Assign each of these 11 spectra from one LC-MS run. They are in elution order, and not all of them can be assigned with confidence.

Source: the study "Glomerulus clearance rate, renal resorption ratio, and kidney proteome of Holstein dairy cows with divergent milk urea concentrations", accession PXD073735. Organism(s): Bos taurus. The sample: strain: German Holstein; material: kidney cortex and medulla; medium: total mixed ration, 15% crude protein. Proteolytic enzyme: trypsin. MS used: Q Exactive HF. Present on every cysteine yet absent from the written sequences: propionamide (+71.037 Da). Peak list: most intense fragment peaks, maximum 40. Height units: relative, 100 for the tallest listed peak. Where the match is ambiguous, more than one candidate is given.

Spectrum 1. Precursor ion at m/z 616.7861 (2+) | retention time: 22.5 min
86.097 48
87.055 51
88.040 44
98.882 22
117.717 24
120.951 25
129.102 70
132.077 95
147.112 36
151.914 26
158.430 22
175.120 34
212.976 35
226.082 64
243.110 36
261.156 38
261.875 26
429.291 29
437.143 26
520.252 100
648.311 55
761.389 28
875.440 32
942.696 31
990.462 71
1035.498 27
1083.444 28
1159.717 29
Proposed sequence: NQDNLQGW[+15.9949]NK
Match confidence: moderate, 75%
Close rivals: another sequence or form, very low, 25%
Labelled peaks:
- imm L/I, 86.10
- a(1), 87.06
- imm D, 88.04
- y(1)-H2O, 129.10
- y(1), 147.11
- b(2)-NH3, 226.08
- b(2), 243.11
- y(2), 261.16
- y(4), 520.25
- y(5), 648.31
- y(6), 761.39
- y(7), 875.44
- y(8), 990.46

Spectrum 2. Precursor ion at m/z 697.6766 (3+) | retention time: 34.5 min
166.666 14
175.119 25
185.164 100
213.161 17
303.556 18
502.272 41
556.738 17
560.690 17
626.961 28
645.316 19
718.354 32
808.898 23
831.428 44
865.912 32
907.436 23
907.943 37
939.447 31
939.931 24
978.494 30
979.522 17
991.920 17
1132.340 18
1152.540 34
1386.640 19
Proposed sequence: LVM[+15.9949]DKTPHCFLTDQGAAR picked at isotope +1
Match confidence: very high, 99%
PTMs: oxidation on M3 | Bond coverage: 10 of 17 | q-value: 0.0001 | Source protein: Isoaspartyl peptidase/L-asparaginase (ASRGL1, Q32LE5) | Residues the ladder does not order: L1-V2, D4-T6, T12-D13, Q14-A17
Labelled peaks:
- y(1), 175.12
- a(2), 185.16
- b(2), 213.16
- y(5), 502.27
- y(11)++, 645.32
- y(7), 718.35
- y(8), 831.43
- y(15)++, 865.91
- y(16)-CH4SO++, 907.44
- y(16)-CH4SO++ isotope, 907.94
- y(16)++, 939.45
- y(9), 978.49
- y(10), 1152.54
- y(12), 1386.64

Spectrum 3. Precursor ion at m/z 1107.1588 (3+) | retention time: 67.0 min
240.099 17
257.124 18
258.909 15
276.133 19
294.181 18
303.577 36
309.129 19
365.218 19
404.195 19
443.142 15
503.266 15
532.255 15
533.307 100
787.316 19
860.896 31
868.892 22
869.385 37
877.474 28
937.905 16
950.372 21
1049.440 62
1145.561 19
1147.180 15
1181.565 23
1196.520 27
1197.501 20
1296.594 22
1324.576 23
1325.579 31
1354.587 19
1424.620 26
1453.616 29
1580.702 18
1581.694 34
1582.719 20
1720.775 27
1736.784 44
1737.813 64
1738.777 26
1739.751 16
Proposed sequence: GNHYWEYVFQQ[+0.9840]QPSQEDCEGSSLPAAFK picked at isotope +2
Match confidence: low, 55%
Close rivals: GNHYWEYVFQQQPSQEDCEGSSLPAAFK picked at isotope +3, very low, 20%; GNHYWEYVFQ[+0.9840]QQPSQEDCEGSSLPAAFK picked at isotope +2, very low, 15%; another sequence or form, very low, 10%
Source protein: Vitronectin (VTN, Q3ZBS7)
Labelled peaks, taking the likeliest candidate:
- int(FQ), 276.13
- y(2), 294.18
- b(3), 309.13
- y(3), 365.22
- y(5), 533.31
- b(6), 787.32
- y(16)++, 868.89
- y(9), 877.47
- b(7), 950.37
- b(8), 1049.44
- b(9), 1196.52
- b(10), 1324.58
- b(10) isotope, 1325.58
- y(13), 1424.62
- b(11), 1453.62
- b(12), 1581.69
- y(16), 1736.78

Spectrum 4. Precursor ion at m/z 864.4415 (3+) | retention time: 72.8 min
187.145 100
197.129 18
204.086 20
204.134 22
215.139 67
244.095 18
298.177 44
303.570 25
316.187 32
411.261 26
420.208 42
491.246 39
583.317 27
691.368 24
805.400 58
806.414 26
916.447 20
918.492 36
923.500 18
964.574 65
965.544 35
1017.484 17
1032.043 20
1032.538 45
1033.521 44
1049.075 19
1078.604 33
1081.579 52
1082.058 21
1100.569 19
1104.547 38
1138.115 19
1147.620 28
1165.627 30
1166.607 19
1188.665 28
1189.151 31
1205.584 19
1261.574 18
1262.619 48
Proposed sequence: RLFTFSLVNSYGTADINSLATDGK picked at isotope +1
Match confidence: very high, 99%
PTMs: none | Bond coverage: 13 of 23 | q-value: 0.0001 | Source protein: Ubiquitin carboxyl-terminal hydrolase 4 (USP4, A6QR55) | Residues the ladder does not order: R1-V8, S18-L19, T21-D22, G23-K24
Labelled peaks:
- y(2), 204.13
- y(4), 420.21
- y(5), 491.25
- b(10)++, 583.32
- y(7), 691.37
- y(8), 805.40
- y(9), 918.49
- b(8), 964.57
- y(10), 1033.52
- b(9), 1078.60
- y(11), 1104.55
- b(10)-H2O, 1147.62
- b(10), 1165.63
- y(12), 1205.58
- y(13), 1262.62

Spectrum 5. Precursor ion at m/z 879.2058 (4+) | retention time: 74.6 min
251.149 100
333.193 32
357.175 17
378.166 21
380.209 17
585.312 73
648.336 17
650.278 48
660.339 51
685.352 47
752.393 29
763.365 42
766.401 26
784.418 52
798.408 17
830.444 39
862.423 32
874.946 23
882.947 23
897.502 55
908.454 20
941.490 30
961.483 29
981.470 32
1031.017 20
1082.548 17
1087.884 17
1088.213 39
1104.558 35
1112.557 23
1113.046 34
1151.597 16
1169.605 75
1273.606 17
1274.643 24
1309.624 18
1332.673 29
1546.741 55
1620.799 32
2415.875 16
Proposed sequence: HLFTGPILSGHQDVFNKPTLNSFMGLGQAAWK picked at isotope +2
Match confidence: high, 85%
Close rivals: another sequence or form, very low, 15%
PTMs: none | Bond coverage: 10 of 31 | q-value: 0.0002 | Source protein: Fumarylacetoacetase (FAH, A5PKH3) | Residues the ladder does not order: H1-L2, F3-S9, G10-Q12, D13-N16, P18-L20, N21-F23, G25-L26, G27-A30, W31-K32
Labelled peaks:
- b(2), 251.15
- y(2), 333.19
- b(3)-H2O, 380.21
- y(6), 660.34
- y(8), 830.44
- y(16)++, 874.95
- y(9), 961.48
- y(30)+++, 1087.88
- y(30)+++ isotope, 1088.21
- y(20)++, 1112.56
- y(23)++, 1273.61
- y(12), 1309.62
- b(24)-H2O++, 1332.67
- y(15), 1620.80

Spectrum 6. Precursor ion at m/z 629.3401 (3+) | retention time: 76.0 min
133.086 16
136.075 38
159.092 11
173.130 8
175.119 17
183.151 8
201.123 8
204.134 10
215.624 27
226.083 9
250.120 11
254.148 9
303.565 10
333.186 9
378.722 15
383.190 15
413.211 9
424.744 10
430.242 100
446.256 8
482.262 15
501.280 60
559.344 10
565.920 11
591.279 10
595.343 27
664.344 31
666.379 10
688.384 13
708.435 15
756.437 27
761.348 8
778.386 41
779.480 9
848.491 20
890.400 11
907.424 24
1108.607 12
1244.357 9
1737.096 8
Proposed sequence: LPN[+0.9840]GLVIASLENYAPASR
Match confidence: high, 90%
PTMs: deamidation on N3 | Bond coverage: 11 of 17 | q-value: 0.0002 | Residues the ladder does not order: L1-G4, L5-V6, S9-L10, A16-S17
Labelled peaks:
- imm Y, 136.08
- int(SL-CO), 173.13
- y(1), 175.12
- a(2), 183.15
- int(SL), 201.12
- y(4)++, 215.62
- y(3), 333.19
- b(4), 383.19
- y(4)-NH3, 413.21
- y(4), 430.24
- int(PN[+0.9840]GLV), 482.26
- y(5), 501.28
- b(6), 595.34
- y(6), 664.34
- b(7), 708.44
- y(7)-NH3, 761.35
- y(7), 778.39
- b(8), 779.48
- b(9)-H2O, 848.49
- y(8)-NH3, 890.40
- y(8), 907.42
- b(11), 1108.61

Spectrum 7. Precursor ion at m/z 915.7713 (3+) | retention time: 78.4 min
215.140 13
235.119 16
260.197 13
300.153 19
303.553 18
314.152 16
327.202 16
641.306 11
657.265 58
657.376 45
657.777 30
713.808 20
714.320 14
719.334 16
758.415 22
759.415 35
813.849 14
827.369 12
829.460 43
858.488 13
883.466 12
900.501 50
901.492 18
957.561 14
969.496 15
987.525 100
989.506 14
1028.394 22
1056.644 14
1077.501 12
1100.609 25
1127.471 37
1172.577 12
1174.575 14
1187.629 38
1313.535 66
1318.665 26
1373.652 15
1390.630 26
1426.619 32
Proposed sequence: N[+0.9840]GANEGFHEAVGEIMSLSAATPHYLK picked at isotope +1
Match confidence: moderate, 80%
Close rivals: NGAN[+0.9840]EGFHEAVGEIMSLSAATPHYLK picked at isotope +1, very low, 10%
Source protein: Angiotensin-converting enzyme 2 (ACE2, Q58DD0)
Labelled peaks, taking the likeliest candidate:
- int(PH), 235.12
- y(2), 260.20
- int(EAV), 300.15
- b(13)++, 657.27
- y(5), 657.38
- b(14)++, 713.81
- y(6), 758.42
- y(6) isotope, 759.42
- b(16)-H2O++, 813.85
- y(7), 829.46
- y(8)-NH3, 883.47
- y(8), 900.50
- y(9), 987.53
- b(10), 1028.39
- y(10), 1100.61
- b(11), 1127.47
- y(11), 1187.63
- b(13), 1313.54
- y(12), 1318.67
- b(14), 1426.62

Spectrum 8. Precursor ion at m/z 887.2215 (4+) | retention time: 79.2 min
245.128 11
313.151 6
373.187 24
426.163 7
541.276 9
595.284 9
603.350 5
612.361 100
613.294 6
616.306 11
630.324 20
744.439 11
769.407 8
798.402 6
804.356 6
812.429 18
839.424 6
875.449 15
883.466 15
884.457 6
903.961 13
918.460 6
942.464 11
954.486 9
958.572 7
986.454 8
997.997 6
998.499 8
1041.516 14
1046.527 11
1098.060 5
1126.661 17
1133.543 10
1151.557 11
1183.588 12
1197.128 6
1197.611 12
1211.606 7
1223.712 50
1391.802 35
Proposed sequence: ASNPFLPSGAPATGPSITNPFQPAPPATLTLNQLR picked at isotope +2
Match confidence: low, 55%
Close rivals: another sequence or form, low, 45%
Labelled peaks:
- a(3), 245.13
- int(TNP), 313.15
- int(PFQ), 373.19
- int(PFQPA), 541.28
- y(11)-H2O++, 603.35
- y(11)++, 612.36
- b(6)-NH3, 613.29
- b(6), 630.32
- y(6), 744.44
- b(10), 942.46
- y(8), 958.57
- y(10), 1126.66
- b(13), 1211.61
- y(11), 1223.71
- y(13), 1391.80

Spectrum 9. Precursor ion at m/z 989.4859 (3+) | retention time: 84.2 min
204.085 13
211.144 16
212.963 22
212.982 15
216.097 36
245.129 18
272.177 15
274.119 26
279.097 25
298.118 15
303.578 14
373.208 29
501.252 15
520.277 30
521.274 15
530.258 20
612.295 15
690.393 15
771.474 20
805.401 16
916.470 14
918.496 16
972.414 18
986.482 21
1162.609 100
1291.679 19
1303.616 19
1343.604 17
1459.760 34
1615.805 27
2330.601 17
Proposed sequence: YDVPSNAELWQVSWQPFLDGIFPEK picked at isotope +1
Match confidence: high, 85%
Close rivals: another sequence or form, very low, 15%
PTMs: none | Bond coverage: 8 of 24 | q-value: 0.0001 | Source protein: Eukaryotic translation initiation factor 2A (EIF2A, A0AAA9SB04) | Residues the ladder does not order: Y1-D2, V3-Q11, V12-Q15, P16-F17, G20-I21, P23-K25
Labelled peaks:
- b(2), 279.10
- y(3), 373.21
- y(4), 520.28
- int(PFLDG), 530.26
- int(PSNAEL), 612.30
- y(6), 690.39
- y(7), 805.40
- y(8), 918.50
- b(9)-NH3, 972.41
- y(10), 1162.61
- b(11), 1303.62

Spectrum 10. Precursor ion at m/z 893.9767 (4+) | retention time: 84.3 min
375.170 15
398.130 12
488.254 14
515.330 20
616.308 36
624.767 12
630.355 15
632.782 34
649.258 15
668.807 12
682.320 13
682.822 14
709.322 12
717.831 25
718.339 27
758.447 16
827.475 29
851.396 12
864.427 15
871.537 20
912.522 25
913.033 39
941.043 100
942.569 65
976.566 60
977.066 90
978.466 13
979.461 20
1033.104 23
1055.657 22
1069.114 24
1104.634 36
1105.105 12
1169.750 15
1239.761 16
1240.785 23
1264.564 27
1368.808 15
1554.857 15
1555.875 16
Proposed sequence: VAGM[+15.9949]LQSFQGNDVAAIAGGLVDAEALIALKDLLNR picked at isotope +3
Match confidence: high, 85%
Close rivals: another sequence or form, very low, 15%
PTMs: oxidation on M4 | Bond coverage: 19 of 34 | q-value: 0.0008 | Source protein: NADH-ubiquinone oxidoreductase 75 kDa subunit, mitochondrial (NDUFS1, P15690) | Residues the ladder does not order: V1-M4, S7-Q9, G10-D12, V13-A15, G19-L20, D22-A23, A25-L26, L32-R35
Labelled peaks:
- b(4), 375.17
- b(5), 488.25
- y(4), 515.33
- b(6), 616.31
- y(5), 630.36
- y(6), 758.45
- y(15)++, 827.48
- y(7), 871.54
- y(17)++, 912.52
- y(18)++, 941.04
- y(8), 942.57
- y(19)++, 976.57
- y(19)++ isotope, 977.07
- b(9), 978.47
- b(9) isotope, 979.46
- y(20)++, 1033.10
- y(9), 1055.66
- y(11), 1239.76
- b(12), 1264.56
- y(12), 1368.81
- y(14), 1554.86

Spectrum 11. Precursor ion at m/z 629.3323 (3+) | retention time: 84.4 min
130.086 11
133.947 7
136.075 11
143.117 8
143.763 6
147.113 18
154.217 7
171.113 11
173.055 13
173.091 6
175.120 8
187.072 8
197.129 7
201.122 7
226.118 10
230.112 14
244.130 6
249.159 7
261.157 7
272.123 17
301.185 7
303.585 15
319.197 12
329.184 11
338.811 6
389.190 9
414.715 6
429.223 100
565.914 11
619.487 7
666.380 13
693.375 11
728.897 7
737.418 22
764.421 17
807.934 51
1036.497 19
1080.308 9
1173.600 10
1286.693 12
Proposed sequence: DGVSAAVITAELASFLATK and a sodium ion in place of a proton (+21.982 Da), position not fixed by the fragments
Match confidence: high, 90%
Source protein: PGM2 protein (PGM2, A6QQ11)
Labelled peaks:
- y(1)-NH3, 130.09
- int(AV-CO), 143.12
- y(1), 147.11
- int(AV), 171.11
- b(2), 173.06
- int(TA), 173.09
- int(SAA), 230.11
- a(3), 244.13
- int(FL), 261.16
- b(3), 272.12
- y(3)-H2O, 301.19
- y(3), 319.20
- int(VSAA), 329.18
- y(6), 666.38
- y(14)++, 728.90
- y(7), 737.42
- y(15)++, 764.42
- y(16)++, 807.93
- b(11), 1036.50
- y(11), 1173.60
- y(12), 1286.69